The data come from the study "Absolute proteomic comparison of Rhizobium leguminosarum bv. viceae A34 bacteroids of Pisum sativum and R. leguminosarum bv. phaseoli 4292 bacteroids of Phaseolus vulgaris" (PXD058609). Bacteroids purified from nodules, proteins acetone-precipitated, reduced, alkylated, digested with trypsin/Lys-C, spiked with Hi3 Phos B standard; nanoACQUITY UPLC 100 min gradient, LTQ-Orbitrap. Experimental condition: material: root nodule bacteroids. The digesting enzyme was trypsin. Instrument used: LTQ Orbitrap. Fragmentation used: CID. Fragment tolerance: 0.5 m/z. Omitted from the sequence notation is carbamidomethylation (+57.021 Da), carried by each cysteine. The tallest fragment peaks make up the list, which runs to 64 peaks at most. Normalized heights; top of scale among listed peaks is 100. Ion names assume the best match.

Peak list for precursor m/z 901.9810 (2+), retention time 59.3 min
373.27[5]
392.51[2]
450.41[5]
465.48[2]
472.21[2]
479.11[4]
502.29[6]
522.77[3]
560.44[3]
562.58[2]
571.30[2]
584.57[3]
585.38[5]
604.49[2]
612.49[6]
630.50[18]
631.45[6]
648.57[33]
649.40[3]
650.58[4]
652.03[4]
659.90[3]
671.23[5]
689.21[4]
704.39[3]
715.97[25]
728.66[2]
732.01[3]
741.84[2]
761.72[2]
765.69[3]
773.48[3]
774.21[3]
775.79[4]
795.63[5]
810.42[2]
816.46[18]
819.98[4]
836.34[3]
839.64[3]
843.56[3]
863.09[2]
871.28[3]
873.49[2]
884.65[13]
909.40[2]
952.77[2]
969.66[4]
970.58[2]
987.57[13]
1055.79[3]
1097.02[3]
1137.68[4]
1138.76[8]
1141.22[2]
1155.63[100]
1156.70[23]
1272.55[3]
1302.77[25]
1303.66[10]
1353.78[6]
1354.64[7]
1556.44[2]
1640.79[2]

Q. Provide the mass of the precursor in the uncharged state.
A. 1801.947 Da [(m/z − 1.00728) × 2].

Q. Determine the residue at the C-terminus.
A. Lysine, written K.

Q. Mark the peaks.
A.
450.41: y4+
816.46: y8+
1155.63: y11+
1302.77: y12+
652.03: y12++
715.97: y13++
773.48: y14++
373.27: b4+
648.57: b6+
987.57: b9+
1353.78: b13+
1137.68: y11-H2O+
1138.76: y11-NH3+
630.50: b6-H2O+
969.66: b9-H2O+
649.40: b6+ isotope
1156.70: y11+ isotope
1303.66: y12+ isotope

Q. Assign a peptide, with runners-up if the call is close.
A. GTVDKFPNQPGLVAMTK
Conf.: confident